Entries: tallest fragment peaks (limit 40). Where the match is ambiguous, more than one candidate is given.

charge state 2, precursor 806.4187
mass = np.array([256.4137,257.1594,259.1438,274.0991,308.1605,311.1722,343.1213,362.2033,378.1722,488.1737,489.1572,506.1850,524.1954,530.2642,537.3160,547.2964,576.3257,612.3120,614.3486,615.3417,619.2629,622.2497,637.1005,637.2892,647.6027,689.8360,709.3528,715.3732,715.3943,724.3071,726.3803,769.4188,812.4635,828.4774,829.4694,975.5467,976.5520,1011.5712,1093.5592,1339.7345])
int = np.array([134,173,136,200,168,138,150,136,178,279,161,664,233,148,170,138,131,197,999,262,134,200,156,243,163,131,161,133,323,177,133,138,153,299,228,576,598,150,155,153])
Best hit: (cam)-DTSYLFITGPDVVK
Match probability: 40%
Also possible: something unlisted, probability 60%
Neutral mass: 1610.823 Da
Peak assignments: 614.3486 -> y6, 506.1850 -> b4-H2O, 976.5520 -> y9 isotope, 975.5467 -> y9, 715.3943 -> y7, 828.4774 -> y8, 524.1954 -> b4, 274.0991 -> b2, 343.1213 -> b3-H2O, 362.2033 -> FIT internal, 619.2629 -> b5-H2O

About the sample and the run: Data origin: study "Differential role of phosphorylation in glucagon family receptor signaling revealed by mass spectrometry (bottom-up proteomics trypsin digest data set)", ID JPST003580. The sample under study is from Homo sapiens. The study asks which C-terminal tail residues of glucagon-family class B1 GPCRs (GCGR, GIPR, GLP-1R) become phosphorylated after agonist stimulation. In this bottom-up dataset, HEK293-derived cells transiently expressing FLAG-tagged GCGR or GIPR were stimulated for 10 min with 1 µM native peptide agonist or DMSO vehicle. In a further GCGR experiment, cells were treated with a biotinylated agonist or antagonist and the receptor was enriched on streptavidin. Receptors were immunoprecipitated or enriched and digested with trypsin for phosphopeptide quantification. Experimental condition: strain: FreeStyle 293-F; material: cells; treatment: glucagon (1-29); dose: 1 µM; time: 10 min. Protein cleavage by trypsin.